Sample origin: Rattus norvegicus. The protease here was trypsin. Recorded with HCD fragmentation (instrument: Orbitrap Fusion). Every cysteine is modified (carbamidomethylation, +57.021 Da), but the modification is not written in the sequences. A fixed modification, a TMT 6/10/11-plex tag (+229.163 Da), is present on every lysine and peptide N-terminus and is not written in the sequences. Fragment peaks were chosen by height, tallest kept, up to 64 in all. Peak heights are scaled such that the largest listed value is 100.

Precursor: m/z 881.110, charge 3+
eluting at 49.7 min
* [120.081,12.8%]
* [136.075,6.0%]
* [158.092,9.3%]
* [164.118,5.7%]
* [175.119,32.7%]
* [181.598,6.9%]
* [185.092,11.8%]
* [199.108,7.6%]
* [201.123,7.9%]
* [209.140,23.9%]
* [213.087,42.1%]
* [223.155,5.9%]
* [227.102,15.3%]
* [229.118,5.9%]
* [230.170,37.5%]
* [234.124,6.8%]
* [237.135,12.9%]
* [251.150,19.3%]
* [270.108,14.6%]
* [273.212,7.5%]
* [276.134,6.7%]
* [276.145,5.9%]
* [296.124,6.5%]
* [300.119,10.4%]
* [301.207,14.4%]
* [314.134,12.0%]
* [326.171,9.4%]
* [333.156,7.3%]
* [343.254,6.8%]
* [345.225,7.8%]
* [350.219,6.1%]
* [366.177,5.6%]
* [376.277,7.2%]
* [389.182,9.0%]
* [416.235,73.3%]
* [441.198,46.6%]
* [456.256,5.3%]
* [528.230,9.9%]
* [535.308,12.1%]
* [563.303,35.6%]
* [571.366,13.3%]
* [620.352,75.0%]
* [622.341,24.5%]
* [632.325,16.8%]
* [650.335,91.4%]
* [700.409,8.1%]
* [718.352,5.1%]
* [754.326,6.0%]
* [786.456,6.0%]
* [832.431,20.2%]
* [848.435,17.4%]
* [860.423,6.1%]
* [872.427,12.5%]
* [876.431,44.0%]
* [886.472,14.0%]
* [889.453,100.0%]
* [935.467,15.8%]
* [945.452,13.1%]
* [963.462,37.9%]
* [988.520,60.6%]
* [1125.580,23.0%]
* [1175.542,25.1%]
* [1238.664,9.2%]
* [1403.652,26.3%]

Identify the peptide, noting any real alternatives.
1) ADFSPESPDLDLHVGPDFQGLR | 99%

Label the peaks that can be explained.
{"F immonium": 120.081, "y1-NH3": 158.092, "y1": 175.119, "internal SP": 185.092, "internal PE-CO": 199.108, "internal DL-CO": 201.123, "internal HV-CO": 209.140, "internal PD": 213.087, "internal LH-CO": 223.155, "internal PE": 227.102, "internal DL": 229.118, "whole tag": 230.170, "internal HV": 237.135, "internal LH": 251.150, "internal GPD": 270.108, "a1": 273.212, "internal FQ": 276.134, "internal SPE-H2O": 296.124, "internal SPD": 300.119, "b1": 301.207, "internal SPE": 314.134, "internal PDL": 326.171, "internal FQG": 333.156, "y3": 345.225, "internal LHV": 350.219, "internal DLH": 366.177, "b2": 416.235, "internal PDLD": 441.198, "y4-NH3": 456.256, "a3": 535.308, "b3": 563.303, "y5": 620.352, "a4": 622.341, "b4-H2O": 632.325, "b4": 650.335, "y6-NH3": 718.352, "y7": 832.431, "a6": 848.435, "y8-NH3": 872.427, "b6": 876.431, "y8": 889.453, "a7": 935.467, "b7-H2O": 945.452, "b7": 963.462, "y9": 988.520, "y10": 1125.580, "b9": 1175.542, "y11": 1238.664, "b11": 1403.652}

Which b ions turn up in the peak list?
b1, b2, b3, b4, b6, b7, b9 and b11.

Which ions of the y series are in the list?
y1, y3, y5, y7, y8, y9, y10 and y11.